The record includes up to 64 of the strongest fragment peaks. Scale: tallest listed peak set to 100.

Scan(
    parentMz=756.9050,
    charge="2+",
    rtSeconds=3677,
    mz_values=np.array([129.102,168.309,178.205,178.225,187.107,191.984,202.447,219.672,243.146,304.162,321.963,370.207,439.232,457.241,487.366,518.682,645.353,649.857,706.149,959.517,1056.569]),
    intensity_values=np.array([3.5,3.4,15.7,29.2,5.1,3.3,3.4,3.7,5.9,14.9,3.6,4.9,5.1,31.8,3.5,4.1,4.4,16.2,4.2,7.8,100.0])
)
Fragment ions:
304.162	y2
645.353	y5
959.517	y8
1056.569	y9
649.857	y10²⁺
457.241	b3
439.232	b3-H2O
187.107	a2
Proposed peptide: DVK(+114.04)PSNILLDER
Estimated probability: 0.90
Not ruled out: none found
Chemical formula: C64H109N19O23; Precursor error: +0.7 ppm; Cleavages seen: 5 of 11; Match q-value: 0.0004; Organism: Homo sapiens; Neutral mass: 1511.795 Da; Order not shown by the fragments: D1-V2, S5-I7, L8-D10, E11-R12

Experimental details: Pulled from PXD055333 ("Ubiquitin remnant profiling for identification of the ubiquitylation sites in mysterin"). Sample organism: Homo sapiens. Sample details: strain: HEK293T; material: cells; genotype: mysterin RING finger mutant (H4014N) overexpression; extract: K-ε-GG ubiquitin remnant peptide enrichment. The proteins had been digested by trypsin. The mass spectrometer used was Orbitrap Fusion Lumos, with HCD as the fragmentation method.